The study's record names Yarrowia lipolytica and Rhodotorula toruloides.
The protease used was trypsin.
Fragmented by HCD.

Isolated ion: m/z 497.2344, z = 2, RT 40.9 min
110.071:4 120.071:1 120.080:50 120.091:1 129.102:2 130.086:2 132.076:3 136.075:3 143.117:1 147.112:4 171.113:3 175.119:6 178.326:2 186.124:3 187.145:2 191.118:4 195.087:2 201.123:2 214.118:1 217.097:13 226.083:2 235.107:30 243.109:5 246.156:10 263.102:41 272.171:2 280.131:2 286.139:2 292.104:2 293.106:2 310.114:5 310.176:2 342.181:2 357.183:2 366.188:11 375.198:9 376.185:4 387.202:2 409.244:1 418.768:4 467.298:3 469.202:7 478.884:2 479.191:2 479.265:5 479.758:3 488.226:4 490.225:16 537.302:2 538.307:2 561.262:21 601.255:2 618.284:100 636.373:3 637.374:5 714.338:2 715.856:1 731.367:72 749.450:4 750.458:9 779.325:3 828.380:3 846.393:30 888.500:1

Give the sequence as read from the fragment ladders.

The 2+ precursor ion, m/z 497.2344, has neutral mass 992.454 Da.

y series, read from the C-terminus, beginning at water plus a proton (19.018):
y1 175.119: +156.101 = R
y2 246.156: +71.037 = A
y3 375.198: +129.042 = E
y4 490.225: +115.027 = D
y5 561.262: +71.037 = A
y6 618.284: +57.022 = G
y7 731.367: +113.083 = L/I
y8 846.393: +115.026 = D
From the last y ion up to MH+: 147.07 = F

b series, N-terminal residue first, counted from a proton (1.007):
b2 263.102: +262.095 = maybe D + F, or M + M; order not shown
b3 376.185: +113.083 = L/I

The matching sequence is FDLGADEAR, which has a calculated mass of 992.456 Da. These steps cannot tell L from I.

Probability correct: 99%
Labelled peaks: {"175.119": "y1", "246.156": "y2", "375.198": "y3", "490.225": "y4", "561.262": "y5", "618.284": "y6", "731.367": "y7", "366.188": "y7^2", "846.393": "y8", "263.102": "b2", "376.185": "b3", "714.338": "y7-NH3", "828.380": "y8-H2O", "601.255": "b6-H2O", "235.107": "a2", "488.226": "parent-H2O^2", "143.117": "internal LG-CO", "171.113": "internal LG", "286.139": "internal DLG", "120.080": "immonium F"}